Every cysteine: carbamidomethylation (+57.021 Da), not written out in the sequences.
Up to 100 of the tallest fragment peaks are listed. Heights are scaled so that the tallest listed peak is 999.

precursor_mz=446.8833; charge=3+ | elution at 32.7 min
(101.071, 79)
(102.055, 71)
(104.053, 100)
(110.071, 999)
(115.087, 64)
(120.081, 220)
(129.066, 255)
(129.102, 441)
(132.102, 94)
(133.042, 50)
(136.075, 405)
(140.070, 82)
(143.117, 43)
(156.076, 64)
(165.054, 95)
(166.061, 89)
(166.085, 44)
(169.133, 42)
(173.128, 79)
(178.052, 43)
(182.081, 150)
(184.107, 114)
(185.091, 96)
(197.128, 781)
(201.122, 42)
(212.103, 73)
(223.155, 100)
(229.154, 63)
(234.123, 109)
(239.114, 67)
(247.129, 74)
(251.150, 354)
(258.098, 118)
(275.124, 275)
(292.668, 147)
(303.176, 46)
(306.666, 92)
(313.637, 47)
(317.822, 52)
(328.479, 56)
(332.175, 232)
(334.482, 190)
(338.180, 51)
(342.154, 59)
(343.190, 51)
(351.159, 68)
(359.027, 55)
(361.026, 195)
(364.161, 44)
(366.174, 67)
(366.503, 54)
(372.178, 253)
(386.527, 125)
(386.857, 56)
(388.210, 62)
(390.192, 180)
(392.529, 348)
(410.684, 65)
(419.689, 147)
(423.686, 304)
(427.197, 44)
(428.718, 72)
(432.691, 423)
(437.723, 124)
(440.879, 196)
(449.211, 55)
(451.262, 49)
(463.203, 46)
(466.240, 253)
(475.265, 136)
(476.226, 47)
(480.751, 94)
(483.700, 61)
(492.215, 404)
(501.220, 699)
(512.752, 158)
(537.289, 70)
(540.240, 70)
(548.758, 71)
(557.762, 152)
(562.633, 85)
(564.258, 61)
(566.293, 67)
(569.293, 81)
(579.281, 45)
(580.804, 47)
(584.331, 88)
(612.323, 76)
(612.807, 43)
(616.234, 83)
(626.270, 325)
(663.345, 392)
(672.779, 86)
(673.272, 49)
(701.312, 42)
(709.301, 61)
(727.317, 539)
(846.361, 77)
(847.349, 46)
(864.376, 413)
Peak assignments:
- 182.081: y1 +Y
- 338.180: y2 +R
- 466.240: y3 +Q
- 626.270: y4 +C
- 313.637: y4^2+
- 727.317: y5 +T
- 364.161: y5^2+
- 864.376: y6 +H
- 432.691: y6^2+
- 501.220: y7^2+ +H
- 334.482: y7^3+
- 557.762: y8^2+ +L
- 372.178: y8^3+
- 475.265: b4
- 612.323: b5 +H
- 306.666: b5^2+
- 579.281: b9^2+
- 449.211: y3-17
- 709.301: y5-18
- 846.361: y6-18
- 847.349: y6-17
- 423.686: y6-18^2+
- 492.215: y7-18^2+
- 548.758: y8-18^2+
- 197.128: a2
- 584.331: a5
- 440.879: precursor-18^3+
- 223.155: int LH-28
- 239.114: int HT
- 247.129: int HH-28
- 251.150: int LH
- 275.124: int HH
- 388.210: int LHH
- 101.071: immonium Q
- 110.071: immonium H
- 133.042: immonium C(cam)
- 136.075: immonium Y
Top hit: [Gln->pyro-Glu]-QILHHTCQRY, probability 99%
Intensity explained: 57%; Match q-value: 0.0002; Order taken from the database: Q1-I2

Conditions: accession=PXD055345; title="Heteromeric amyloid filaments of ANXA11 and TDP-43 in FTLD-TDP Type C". The sample is from Homo sapiens. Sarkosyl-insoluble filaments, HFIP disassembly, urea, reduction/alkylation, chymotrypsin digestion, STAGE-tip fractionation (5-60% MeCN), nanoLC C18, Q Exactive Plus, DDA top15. Sample conditions: material: prefrontal cortex, sarkosyl-insoluble filament extract; clinical group: FTLD-TDP type C; extract: sarkosyl-insoluble, chymotrypsin digest; fraction: 3. The protease used was chymotrypsin. MS2 spectra: HCD, acquired on Q Exactive Plus.